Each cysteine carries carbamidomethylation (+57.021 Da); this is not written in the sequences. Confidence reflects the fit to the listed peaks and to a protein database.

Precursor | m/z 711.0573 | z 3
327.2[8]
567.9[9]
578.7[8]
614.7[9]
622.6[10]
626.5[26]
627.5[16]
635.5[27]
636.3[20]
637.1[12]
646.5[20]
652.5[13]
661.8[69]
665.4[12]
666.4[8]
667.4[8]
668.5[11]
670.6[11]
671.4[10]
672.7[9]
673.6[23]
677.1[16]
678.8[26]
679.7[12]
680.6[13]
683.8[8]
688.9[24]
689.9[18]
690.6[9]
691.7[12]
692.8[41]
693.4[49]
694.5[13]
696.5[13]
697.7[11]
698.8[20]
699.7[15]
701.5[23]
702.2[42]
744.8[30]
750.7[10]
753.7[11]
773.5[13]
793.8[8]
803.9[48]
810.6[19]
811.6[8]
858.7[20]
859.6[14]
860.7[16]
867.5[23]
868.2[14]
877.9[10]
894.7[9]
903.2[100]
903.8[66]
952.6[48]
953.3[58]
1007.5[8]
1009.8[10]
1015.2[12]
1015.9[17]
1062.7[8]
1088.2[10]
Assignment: LNVAQFHPHNLSFPLLQR 99%
Mods: none
Calculated mass: 2130.1487 Da
Precursor mass error: +0.7 ppm
Matched intensity: 34%
Bond coverage: 9 of 17
Source protein: 60S ribosomal protein L18a (Tb10.70.3510, Q382C4)
Location: 139-156
Observed mass: 2130.150 Da
Order not fixed by the main ion series: F6-H7, P8-L11, P14-R18
What each peak is:
m/z 626.5: y5
m/z 773.5: y6
m/z 860.7: y7
m/z 661.8: y11^2
m/z 803.9: y13^2
m/z 867.5: y14^2
m/z 903.2: y15^2
m/z 952.6: y16^2
m/z 1009.8: y17^2
m/z 327.2: b3
m/z 810.6: b7
m/z 753.7: b13^2
m/z 673.6: b6 or y17^3
m/z 858.7: b15^2 or y14-18^2
m/z 811.6: b7 13C

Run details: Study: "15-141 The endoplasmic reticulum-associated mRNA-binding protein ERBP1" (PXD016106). The analysed material came from Trypanosoma brucei. Experimental condition: material: bloodstream-form cells, affinity-purified protein complexes; extract: tandem affinity purification eluate. Digested with trypsin. Mass spectrometer: LTQ Orbitrap. Fragmentation method: CID. Expect fragment mass errors of up to 0.5 m/z.